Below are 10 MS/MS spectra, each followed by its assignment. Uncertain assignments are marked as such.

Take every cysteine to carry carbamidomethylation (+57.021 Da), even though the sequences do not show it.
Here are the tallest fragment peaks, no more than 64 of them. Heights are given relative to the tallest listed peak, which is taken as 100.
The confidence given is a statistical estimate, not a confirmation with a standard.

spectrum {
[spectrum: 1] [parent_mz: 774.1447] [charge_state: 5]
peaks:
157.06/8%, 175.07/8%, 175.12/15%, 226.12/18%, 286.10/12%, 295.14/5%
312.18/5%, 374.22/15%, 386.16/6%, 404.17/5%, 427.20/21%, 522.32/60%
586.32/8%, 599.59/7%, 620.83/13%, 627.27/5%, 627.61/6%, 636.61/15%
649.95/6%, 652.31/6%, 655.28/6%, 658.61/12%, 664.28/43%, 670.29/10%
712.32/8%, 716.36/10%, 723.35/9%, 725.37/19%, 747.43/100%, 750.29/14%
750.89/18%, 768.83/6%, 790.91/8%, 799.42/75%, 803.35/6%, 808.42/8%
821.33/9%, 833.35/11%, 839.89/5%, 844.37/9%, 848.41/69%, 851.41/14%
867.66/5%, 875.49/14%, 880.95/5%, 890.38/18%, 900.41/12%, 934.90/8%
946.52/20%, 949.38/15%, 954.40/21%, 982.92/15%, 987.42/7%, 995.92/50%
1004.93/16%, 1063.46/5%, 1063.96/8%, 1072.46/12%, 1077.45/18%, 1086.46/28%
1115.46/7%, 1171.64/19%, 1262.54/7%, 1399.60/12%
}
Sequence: SSEPVREDSSGMHHENQTYPPYS[Phospho]PQAQPQPIHR
Confidence: 0.99
Molecular formula: C161H241N50O58PS
Intensity explained: 71%
Backbone bonds with an ion: 17 of 32
Fragment matches: 157.06 b(2)-H2O | 175.07 b(2) | 175.12 y(1) | 226.12 int. PQ | 286.10 b(3)-H2O | 312.18 y(2) | 374.22 y(6)^2 | 386.16 int. HHE-H2O | 404.17 int. HHE | 522.32 y(4) | 586.32 y(10)^2 | 620.83 y(11)-H3PO4^2 | 636.61 b(17)^3 | 670.29 b(18)^3 | 747.43 y(6) | 750.29 int. PPYS[Phospho]PQ | 750.89 y(13)-H3PO4^2 | 768.83 b(14)^2 | 799.42 y(14)-H3PO4^2 | 833.35 b(15)^2 | 839.89 y(14)-NH3^2 | 848.41 y(14)^2 | 875.49 y(7) | 880.95 y(15)-H3PO4^2 | 890.38 b(16)^2 | 900.41 b(8) | 946.52 y(8) | 954.40 b(17)^2 | 995.92 b(18)-H2O^2 | 1004.93 b(18)^2 | 1077.45 b(19)-H2O^2 | 1086.46 b(19)^2 | 1171.64 y(10) | 1262.54 b(12) | 1399.60 b(13)

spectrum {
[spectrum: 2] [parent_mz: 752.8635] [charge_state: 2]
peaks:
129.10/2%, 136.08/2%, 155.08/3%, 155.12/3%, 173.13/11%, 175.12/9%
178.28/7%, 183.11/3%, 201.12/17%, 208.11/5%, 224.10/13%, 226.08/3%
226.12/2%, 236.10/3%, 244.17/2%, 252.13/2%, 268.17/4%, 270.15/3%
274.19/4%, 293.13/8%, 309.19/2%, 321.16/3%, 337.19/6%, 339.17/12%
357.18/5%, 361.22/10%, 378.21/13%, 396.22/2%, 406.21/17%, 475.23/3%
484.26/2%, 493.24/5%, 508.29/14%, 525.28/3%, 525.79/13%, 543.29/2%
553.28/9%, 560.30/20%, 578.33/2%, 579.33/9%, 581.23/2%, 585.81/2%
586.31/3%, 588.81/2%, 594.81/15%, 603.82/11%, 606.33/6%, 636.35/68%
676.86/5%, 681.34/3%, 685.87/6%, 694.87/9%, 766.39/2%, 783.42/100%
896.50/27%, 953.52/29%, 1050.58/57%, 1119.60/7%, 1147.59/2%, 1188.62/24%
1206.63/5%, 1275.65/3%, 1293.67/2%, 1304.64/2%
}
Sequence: LSSS[Phospho]PGLFGAFSVR
Confidence: 0.98
Molecular formula: C65H102N17O22P
Intensity explained: 67%
Backbone bonds with an ion: 11 of 13
Fragment matches: 155.08 int. PG | 173.13 a(2) | 175.12 y(1) | 183.11 b(2)-H2O | 201.12 b(2) | 268.17 int. PGL | 270.15 b(3)-H2O | 274.19 y(2) | 357.18 b(4)-H3PO4 | 361.22 y(3) | 508.29 y(4) | 525.79 y(10)^2 | 543.29 int. PGLFGA | 560.30 y(11)-H3PO4^2 | 579.33 y(5) | 603.82 y(12)-H3PO4^2 | 636.35 y(6) | 766.39 y(7)-NH3 | 783.42 y(7) | 896.50 y(8) | 953.52 y(9) | 1050.58 y(10) | 1119.60 y(11)-H3PO4 | 1206.63 y(12)-H3PO4 | 1293.67 y(13)-H3PO4

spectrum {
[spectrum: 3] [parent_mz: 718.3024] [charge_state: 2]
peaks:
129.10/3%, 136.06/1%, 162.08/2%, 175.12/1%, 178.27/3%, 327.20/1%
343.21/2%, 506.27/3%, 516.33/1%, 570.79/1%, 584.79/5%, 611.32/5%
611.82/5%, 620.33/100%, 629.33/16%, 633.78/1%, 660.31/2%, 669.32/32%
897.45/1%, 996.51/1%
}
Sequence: unknown

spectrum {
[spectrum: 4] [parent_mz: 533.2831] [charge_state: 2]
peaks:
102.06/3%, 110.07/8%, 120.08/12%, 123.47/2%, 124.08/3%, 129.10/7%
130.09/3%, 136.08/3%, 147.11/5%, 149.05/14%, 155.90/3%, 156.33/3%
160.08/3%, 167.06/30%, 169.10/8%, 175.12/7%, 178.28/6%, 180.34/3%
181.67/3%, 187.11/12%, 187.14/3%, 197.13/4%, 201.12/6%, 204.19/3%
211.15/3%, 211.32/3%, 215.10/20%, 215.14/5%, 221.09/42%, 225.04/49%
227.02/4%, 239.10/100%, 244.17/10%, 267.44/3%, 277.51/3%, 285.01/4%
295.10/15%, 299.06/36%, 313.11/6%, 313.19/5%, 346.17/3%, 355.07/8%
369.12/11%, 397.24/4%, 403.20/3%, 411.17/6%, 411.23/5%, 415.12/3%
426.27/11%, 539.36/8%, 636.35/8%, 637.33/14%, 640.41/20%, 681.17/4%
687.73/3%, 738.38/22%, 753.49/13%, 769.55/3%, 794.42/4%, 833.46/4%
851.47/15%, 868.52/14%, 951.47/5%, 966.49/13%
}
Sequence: VDIPS[Phospho]IITK
Confidence: 0.70
Other possibilities: VDIPSIIT[Phospho]K (0.30)
The peaks do not settle the modification site.
Fragment matches (first sequence): 129.10 y(1)-H2O | 130.09 y(1)-NH3 | 147.11 y(1) | 187.11 a(2) | 215.10 b(2) | 640.41 y(6)-H3PO4 | 738.38 y(6) | 753.49 y(7)-H3PO4 | 833.46 y(7)-H2O | 851.47 y(7) | 868.52 y(8)-H3PO4 | 966.49 y(8)

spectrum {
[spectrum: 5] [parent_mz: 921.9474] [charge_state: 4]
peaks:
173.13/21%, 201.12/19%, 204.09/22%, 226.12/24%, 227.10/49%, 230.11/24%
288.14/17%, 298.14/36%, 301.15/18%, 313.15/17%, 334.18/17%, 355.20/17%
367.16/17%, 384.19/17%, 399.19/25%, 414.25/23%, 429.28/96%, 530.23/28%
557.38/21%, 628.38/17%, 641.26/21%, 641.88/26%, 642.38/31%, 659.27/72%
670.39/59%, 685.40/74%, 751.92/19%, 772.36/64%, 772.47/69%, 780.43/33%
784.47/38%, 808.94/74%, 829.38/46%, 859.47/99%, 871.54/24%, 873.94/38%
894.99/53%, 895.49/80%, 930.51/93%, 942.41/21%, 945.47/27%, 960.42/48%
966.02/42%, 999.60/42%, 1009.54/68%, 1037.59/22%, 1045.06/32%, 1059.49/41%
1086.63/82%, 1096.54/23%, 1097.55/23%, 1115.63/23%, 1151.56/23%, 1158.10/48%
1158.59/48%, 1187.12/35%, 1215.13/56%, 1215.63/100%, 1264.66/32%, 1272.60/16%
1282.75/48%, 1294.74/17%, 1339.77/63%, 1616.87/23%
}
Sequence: SLS[Phospho]EMEIGMVVGGPEASAAATGGYGPVSGAVSGAKPGKK
Confidence: 0.80
Other possibilities: S[Phospho]LSEMEIGMVVGGPEASAAATGGYGPVSGAVSGAKPGKK (0.20)
The peaks do not settle the modification site.
Fragment matches (first sequence): 173.13 a(2) | 201.12 b(2) | 227.10 int. PE | 230.11 int. ASA | 288.14 int. GMV | 298.14 int. PEA | 301.15 int. ASAA | 399.19 b(4)-H3PO4 | 429.28 y(4) | 530.23 b(5)-H3PO4 | 557.38 y(5) | 641.88 y(14)^2 | 642.38 y(14)^2 M+1 | 659.27 b(6)-H3PO4 | 670.39 y(15)^2 | 751.92 y(16)^2 | 772.36 b(7)-H3PO4 | 772.47 y(8) | 780.43 y(17)^2 | 808.94 y(18)^2 | 829.38 b(8)-H3PO4 | 859.47 y(19)^2 | 871.54 y(9) | 894.99 y(20)^2 | 895.49 y(20)^2 M+1 | 930.51 y(21)^2 | 960.42 b(9)-H3PO4 | 966.02 y(22)^2 | 999.60 y(11) | 1009.54 y(23)^2 | 1045.06 y(24)^2 | 1059.49 b(10)-H3PO4 | 1086.63 y(12) | 1158.10 y(26)^2 | 1158.59 y(26)^2 M+1 | 1215.13 y(28)^2 | 1215.63 y(28)^2 M+1 | 1264.66 y(29)^2 | 1272.60 b(13)-H3PO4 | 1282.75 y(14) | 1339.77 y(15) | 1616.87 y(18)

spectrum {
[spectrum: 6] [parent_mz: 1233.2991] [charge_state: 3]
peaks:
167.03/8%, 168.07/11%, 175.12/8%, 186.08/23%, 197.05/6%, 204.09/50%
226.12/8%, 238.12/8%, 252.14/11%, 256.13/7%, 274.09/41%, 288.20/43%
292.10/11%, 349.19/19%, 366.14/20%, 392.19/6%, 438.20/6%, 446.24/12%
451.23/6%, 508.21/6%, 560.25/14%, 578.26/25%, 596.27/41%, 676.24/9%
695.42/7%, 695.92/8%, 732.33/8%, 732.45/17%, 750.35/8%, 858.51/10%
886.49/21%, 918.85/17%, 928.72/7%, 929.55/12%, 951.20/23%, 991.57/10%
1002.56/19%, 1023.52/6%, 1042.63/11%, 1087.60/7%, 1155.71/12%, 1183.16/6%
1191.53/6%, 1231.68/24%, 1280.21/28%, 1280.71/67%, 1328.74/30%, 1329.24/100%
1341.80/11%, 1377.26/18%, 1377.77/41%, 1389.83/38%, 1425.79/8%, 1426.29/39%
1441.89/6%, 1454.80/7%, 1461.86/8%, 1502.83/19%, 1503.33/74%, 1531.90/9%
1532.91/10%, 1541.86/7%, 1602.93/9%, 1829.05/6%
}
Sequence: not identified

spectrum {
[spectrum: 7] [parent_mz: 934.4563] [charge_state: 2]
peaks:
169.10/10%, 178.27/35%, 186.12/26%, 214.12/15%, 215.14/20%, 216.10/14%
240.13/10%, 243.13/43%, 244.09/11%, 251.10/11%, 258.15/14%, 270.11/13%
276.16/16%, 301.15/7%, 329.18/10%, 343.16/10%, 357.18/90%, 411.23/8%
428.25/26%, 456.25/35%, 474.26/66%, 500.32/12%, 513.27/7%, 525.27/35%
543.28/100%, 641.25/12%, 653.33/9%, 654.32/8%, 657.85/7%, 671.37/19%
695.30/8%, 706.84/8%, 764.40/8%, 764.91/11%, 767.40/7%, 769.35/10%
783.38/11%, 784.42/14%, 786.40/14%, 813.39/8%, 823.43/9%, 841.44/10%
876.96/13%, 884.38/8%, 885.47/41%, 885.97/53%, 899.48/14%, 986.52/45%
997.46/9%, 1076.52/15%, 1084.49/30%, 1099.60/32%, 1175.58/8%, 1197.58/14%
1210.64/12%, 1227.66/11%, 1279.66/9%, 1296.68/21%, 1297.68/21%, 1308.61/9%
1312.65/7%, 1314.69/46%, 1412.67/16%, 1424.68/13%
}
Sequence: LENVSQLSLDKS[Phospho]PTEK
Confidence: 0.99
Molecular formula: C76H131N20O32P
Intensity explained: 81%
Backbone bonds with an ion: 12 of 15
Fragment matches: 186.12 int. NV-CO | 214.12 int. NV | 215.14 a(2) | 216.10 int. SQ | 243.13 b(2) | 244.09 int. EN | 258.15 y(2)-H2O | 276.16 y(2) | 301.15 int. NVS | 329.18 a(3) | 343.16 int. ENV | 357.18 b(3) | 428.25 a(4) | 456.25 b(4) | 474.26 y(4) | 525.27 b(5)-H2O | 543.28 b(5) | 641.25 y(5) | 653.33 b(6)-H2O | 654.32 b(6)-NH3 | 657.85 y(12)-H3PO4^2 | 671.37 y(6)-H3PO4 | 706.84 y(12)^2 | 764.40 y(14)-H3PO4^2 | 764.91 y(14)-H3PO4^2 M+1 | 767.40 b(7)-NH3 | 769.35 y(6) | 784.42 b(7) | 786.40 y(7)-H3PO4 | 813.39 y(14)^2 | 884.38 y(7) | 885.47 parent-H3PO4^2 | 885.97 parent-H3PO4^2 M+1 | 899.48 y(8)-H3PO4 | 986.52 y(9)-H3PO4 | 997.46 y(8) | 1084.49 y(9) | 1197.58 y(10) | 1210.64 b(11)-NH3 | 1227.66 b(11) | 1296.68 b(12)-H3PO4 | 1297.68 b(12)-H3PO4 M+1 | 1308.61 y(11)-NH3 | 1314.69 y(12)-H3PO4 | 1412.67 y(12)

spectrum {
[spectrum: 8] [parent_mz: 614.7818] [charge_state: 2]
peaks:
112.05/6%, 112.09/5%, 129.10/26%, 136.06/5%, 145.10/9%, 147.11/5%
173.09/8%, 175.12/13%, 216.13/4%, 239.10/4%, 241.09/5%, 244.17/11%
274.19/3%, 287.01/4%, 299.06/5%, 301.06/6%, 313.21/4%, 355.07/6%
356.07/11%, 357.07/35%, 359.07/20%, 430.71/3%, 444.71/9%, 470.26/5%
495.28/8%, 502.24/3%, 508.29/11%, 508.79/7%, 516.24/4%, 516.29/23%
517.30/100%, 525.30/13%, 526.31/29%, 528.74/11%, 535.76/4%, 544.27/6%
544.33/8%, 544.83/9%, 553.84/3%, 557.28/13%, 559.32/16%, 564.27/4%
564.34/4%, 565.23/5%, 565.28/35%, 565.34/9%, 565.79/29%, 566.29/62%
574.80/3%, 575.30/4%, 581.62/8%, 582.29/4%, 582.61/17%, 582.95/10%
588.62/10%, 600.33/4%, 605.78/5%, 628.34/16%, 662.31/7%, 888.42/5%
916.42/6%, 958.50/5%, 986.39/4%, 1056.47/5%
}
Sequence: TASDKS[Phospho]PSTVR
Confidence: 0.98
Molecular formula: C46H82N15O22P
Intensity explained: 17%
Backbone bonds with an ion: 5 of 10
Fragment matches: 112.09 Imm-R-NH3 | 145.10 a(2) | 173.09 b(2) | 175.12 y(1) | 274.19 y(2) | 528.74 y(9)^2 | 559.32 y(5) | 564.27 y(10)^2 | 565.79 parent-H3PO4^2 | 605.78 parent-H2O^2 | 628.34 y(6)-H3PO4 | 958.50 y(9)-H3PO4 | 1056.47 y(9)

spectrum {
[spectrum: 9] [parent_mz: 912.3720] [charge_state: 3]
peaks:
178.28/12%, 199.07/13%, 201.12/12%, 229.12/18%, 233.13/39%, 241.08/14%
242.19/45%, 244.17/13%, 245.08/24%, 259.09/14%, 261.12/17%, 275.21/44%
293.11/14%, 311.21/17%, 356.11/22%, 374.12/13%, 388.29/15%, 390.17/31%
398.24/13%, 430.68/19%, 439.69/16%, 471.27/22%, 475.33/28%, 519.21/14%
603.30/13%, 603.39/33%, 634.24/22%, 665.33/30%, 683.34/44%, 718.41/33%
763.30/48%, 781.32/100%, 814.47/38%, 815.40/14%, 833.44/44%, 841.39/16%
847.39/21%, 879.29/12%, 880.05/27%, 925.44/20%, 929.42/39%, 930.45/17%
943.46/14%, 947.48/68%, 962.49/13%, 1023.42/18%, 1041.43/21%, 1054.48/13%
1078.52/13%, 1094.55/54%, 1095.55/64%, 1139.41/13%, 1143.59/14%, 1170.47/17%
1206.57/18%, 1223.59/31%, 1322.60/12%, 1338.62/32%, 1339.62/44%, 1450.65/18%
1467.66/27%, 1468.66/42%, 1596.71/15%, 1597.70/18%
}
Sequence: KLS[Phospho]SSS[Phospho]EPYEEDEFNDDQSIKK
Confidence: 0.30
Other possibilities: KLS[Phospho]SS[Phospho]SEPYEEDEFNDDQSIKK (0.25); KLSS[Phospho]SS[Phospho]EPYEEDEFNDDQSIKK (0.15); KLSS[Phospho]S[Phospho]SEPYEEDEFNDDQSIKK (0.15)
The peaks do not settle the modification site.
Fragment matches (first sequence): 201.12 int. SI | 233.13 int. PY-CO | 241.08 int. EE-H2O | 242.19 b(2) | 245.08 int. ED | 259.09 int. EE | 261.12 int. PY | 275.21 y(2) | 293.11 int. YE | 311.21 b(3)-H3PO4 | 356.11 int. EED-H2O | 374.12 int. EED | 388.29 y(3) | 390.17 int. EPY | 398.24 b(4)-H3PO4 | 439.69 b(8)-H3PO4^2 | 475.33 y(4) | 519.21 int. EPYE | 603.30 y(10)-H2O^2 | 603.39 y(5) | 634.24 int. PYEED | 718.41 y(6) | 781.32 b(7)-H3PO4 | 833.44 y(7) | 879.29 b(7) | 930.45 y(8)-NH3 | 947.48 y(8) | 1041.43 b(9)-H3PO4 | 1094.55 y(9) | 1095.55 y(9) M+1 | 1139.41 b(9) | 1170.47 b(10)-H3PO4 | 1206.57 y(10)-NH3 | 1223.59 y(10) | 1338.62 y(11) | 1339.62 y(11) M+1 | 1450.65 y(12)-NH3 | 1467.66 y(12) | 1468.66 y(12) M+1 | 1596.71 y(13) | 1597.70 y(13) M+1

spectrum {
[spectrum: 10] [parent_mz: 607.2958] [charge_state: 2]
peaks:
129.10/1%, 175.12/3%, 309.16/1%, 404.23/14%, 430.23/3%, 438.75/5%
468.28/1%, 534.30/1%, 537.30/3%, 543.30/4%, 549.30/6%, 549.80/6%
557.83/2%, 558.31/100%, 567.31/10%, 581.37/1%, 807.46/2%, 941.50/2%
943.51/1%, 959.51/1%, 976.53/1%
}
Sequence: unidentified

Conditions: Species in the dataset: Saccharomyces cerevisiae and Homo sapiens. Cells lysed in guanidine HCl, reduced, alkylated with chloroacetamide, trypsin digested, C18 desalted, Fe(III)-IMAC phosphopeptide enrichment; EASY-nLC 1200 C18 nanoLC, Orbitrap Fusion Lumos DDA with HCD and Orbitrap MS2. Tandem mass spectra were obtained on Orbitrap Fusion Lumos.